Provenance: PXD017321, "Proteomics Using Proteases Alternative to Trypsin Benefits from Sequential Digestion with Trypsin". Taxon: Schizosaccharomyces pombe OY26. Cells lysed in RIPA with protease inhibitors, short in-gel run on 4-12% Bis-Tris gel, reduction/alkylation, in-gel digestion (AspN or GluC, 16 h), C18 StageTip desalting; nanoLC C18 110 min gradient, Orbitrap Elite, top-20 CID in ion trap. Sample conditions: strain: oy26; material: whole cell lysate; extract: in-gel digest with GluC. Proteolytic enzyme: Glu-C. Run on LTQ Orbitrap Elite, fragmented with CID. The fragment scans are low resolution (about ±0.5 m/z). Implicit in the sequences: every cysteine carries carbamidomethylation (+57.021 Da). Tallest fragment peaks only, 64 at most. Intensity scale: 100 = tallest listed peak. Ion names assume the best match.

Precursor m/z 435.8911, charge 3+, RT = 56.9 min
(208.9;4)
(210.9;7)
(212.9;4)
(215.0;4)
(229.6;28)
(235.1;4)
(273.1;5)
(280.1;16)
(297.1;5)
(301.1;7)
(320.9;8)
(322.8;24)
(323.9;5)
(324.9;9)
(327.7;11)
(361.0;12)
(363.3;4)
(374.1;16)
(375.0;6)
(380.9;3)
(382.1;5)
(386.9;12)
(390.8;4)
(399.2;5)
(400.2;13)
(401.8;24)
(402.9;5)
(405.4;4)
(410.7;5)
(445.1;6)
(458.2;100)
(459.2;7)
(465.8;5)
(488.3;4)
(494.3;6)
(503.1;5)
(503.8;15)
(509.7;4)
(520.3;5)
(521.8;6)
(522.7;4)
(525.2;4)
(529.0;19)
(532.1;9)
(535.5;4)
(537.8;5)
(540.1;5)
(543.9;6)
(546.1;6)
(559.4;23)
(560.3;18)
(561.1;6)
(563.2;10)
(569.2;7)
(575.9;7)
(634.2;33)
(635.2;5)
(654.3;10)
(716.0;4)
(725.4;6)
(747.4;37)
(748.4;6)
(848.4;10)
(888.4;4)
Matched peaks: {"y3 +GRE": 361.0, "y4 +P": 458.2, "y4++": 229.6, "y5 +T": 559.4, "y5++": 280.1, "y9++": 503.8, "b2 +HY": 301.1, "b3 +V": 400.2, "b4 +Y": 563.2, "b5 +A": 634.2, "b6 +L": 747.4, "b6++": 374.1, "b7 +T": 848.4, "b10+++ +PGR": 386.9, "y6-H2O": 654.3, "y6-H2O++": 327.7, "b3-H2O": 382.1, "a2": 273.1, "y4 isotope": 459.2, "b5 isotope": 635.2, "b6 isotope": 748.4}
Shortlist:
#1 HYVYALTPGRE (high)
Modifications: none
Chemical formula: C60H88N16O17
Monoisotopic mass: 1304.6513 Da
Intensity explained: 57%
Bonds covered: 8 of 10
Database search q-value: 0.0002
Source protein: Uncharacterized hydrolase C25B8.12c (SPAC25B8.12c, Q9UTA6)
Location: 125-135
Taxon: Schizosaccharomyces pombe
Neutral mass: 1304.651 Da
Order not shown by the fragments: H1-Y2, G9-R10